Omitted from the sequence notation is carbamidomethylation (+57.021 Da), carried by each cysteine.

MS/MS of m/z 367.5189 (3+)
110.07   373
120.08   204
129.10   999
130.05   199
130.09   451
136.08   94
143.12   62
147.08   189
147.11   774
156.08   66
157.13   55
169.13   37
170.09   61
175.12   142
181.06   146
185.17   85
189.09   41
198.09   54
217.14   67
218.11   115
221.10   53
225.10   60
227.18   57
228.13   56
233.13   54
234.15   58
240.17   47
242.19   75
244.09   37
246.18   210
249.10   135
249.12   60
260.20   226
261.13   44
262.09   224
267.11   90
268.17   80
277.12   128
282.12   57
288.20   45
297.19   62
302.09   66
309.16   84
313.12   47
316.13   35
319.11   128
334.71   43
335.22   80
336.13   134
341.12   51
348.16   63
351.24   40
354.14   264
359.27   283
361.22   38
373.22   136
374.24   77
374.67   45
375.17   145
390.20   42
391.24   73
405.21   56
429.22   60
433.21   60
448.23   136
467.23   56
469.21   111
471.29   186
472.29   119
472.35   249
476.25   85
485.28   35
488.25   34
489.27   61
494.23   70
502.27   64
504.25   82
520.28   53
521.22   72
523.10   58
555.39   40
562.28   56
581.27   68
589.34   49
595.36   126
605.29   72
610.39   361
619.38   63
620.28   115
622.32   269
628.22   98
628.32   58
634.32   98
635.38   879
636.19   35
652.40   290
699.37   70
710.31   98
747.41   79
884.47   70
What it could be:
- SEHINEMLK (99%)
Calculated monoisotopic mass: 1099.5332 Da
Cleavages seen: 7 of 8
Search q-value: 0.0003
Neutral mass: 1099.535 Da
Order not fixed by the main ion series: S1-E2
Fragment ions: Imm-H = 110.07, y1-18 = 129.10, y1-17 = 130.09, y1 = 147.11, a2 = 189.09, y2-18 = 242.19, y2 = 260.20, y5-17^2 = 309.16, b3-18 = 336.13, b3 = 354.14, y3 = 391.24, b4 = 467.23, b8-17^2 = 469.21, internal EHIN = 494.23, y4-18 = 502.27, y4 = 520.28, b5 = 581.27, y5 = 634.32, b6 = 710.31, y6 = 747.41, y7 = 884.47

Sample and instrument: Digestion of the proteins employed trypsin. Measured on Orbitrap Exploris 480.